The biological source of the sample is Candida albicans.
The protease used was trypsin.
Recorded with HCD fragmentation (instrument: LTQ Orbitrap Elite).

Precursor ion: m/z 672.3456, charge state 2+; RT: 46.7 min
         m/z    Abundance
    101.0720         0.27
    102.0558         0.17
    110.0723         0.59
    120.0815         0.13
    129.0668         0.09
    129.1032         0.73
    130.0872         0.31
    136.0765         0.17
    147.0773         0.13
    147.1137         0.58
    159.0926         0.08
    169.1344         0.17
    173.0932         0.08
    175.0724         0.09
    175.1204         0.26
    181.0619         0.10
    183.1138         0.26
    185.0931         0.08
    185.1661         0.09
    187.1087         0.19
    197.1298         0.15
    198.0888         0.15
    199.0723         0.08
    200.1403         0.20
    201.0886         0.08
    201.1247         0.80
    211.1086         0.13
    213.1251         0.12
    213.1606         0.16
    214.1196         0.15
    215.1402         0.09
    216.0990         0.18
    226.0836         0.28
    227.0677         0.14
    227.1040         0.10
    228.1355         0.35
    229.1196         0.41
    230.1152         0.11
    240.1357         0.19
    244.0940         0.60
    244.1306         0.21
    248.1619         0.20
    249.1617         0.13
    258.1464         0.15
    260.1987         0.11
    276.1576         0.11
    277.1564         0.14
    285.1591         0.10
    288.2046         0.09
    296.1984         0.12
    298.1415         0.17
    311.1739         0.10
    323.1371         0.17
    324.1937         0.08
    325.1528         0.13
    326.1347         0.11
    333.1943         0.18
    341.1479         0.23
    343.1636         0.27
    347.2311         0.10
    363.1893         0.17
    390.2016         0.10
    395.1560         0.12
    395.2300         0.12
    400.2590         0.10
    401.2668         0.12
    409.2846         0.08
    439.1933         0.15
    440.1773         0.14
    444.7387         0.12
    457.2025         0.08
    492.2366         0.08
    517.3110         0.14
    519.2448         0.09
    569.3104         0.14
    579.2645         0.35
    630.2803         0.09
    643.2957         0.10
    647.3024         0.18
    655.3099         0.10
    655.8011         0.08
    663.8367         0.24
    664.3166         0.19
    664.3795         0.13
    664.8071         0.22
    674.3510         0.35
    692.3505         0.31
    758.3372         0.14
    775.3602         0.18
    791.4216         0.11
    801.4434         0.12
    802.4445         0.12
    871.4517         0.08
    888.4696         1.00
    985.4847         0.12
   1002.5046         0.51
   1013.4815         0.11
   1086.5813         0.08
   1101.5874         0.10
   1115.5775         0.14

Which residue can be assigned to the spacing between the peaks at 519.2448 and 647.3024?
Observed 128.0576, residue mass 128.0586, matched to glutamine (Q).

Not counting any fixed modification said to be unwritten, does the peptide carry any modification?
The answer is no.

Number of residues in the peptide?
11 amino acid residues.

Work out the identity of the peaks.
101.0720 Imm-Q
102.0558 a1+
129.1032 y1-H2O+
130.0872 y1-NH3+
147.1137 y1+
201.1247 a2+
211.1086 b2-H2O+
229.1196 b2+
258.1464 y2-H2O+
276.1576 y2+
324.1937 b3-H2O+
390.2016 y3+
519.2448 y4+
630.2803 y5-NH3+
647.3024 y5+
663.8367 prec-NH3++
758.3372 y6-NH3+
775.3602 y6+
1115.5775 y9+

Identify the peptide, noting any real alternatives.
#1 EVINLQQENEK - 99%
Probable co-eluting peptide: QDVNPVLSESEK, 2+, precursor 672.84. Ions: b2+ 244.0940, b3+ 343.1636, y3+ 363.1893, y4+ 492.2366, y5+ 579.2645, y6+ 692.3505, y7+ 791.4216, y8+ 888.4696, y10+ 1101.5874